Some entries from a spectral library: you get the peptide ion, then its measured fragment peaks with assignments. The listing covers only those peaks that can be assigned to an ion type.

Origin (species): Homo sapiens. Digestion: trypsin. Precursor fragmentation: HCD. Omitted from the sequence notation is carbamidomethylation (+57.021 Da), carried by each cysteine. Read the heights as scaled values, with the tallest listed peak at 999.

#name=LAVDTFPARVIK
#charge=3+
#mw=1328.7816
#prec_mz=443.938
M/Z | height | annotation
120.081 | 710 | immonium F
129.103 | 300 | y1-H2O
130.087 | 245 | y1-NH3
147.113 | 422 | y1
157.134 | 691 | a2
185.129 | 444 | b2
260.198 | 84 | y2
298.141 | 126 | internal VDT-H2O
316.151 | 148 | internal VDT
342.233 | 241 | y6^2
415.767 | 148 | y7^2
466.292 | 128 | y8^2
523.805 | 182 | y9^2
564.828 | 76 | y10-NH3^2
683.458 | 999 | y6
830.526 | 182 | y7
931.578 | 129 | y8
1046.601 | 144 | y9
Conf.: 0.99